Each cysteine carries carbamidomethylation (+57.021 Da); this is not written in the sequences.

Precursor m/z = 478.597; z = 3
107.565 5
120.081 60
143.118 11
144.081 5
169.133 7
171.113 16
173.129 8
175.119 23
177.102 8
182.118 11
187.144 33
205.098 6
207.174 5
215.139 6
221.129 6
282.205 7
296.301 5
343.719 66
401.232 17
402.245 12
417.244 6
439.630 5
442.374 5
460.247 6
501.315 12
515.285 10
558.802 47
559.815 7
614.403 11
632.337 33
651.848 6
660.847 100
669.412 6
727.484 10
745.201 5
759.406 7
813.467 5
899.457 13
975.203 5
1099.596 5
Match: IGFSIDDLRLER
Match probability: 99%
Elemental formula: C63H104N18O20; Theoretical neutral mass: 1432.7674 Da; Share of listed intensity explained: 68%; Bonds covered: 8 of 11; Observed mass: 1432.769 Da; Order taken from the database: I5-D6, L8-R9, L10-E11
Peak labels: immonium F 120.081, a2 143.118, b2 171.113, y1 175.119, int GF-CO 177.102, int GF 205.098, y5++ 343.719, y6++ 401.232, y3 417.244, y8++ 515.285, y9++ 558.802, y10++ 632.337, y11-H2O++ 651.848, y11++ 660.847, y7-NH3 899.457

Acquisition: The proteins were cleaved with trypsin.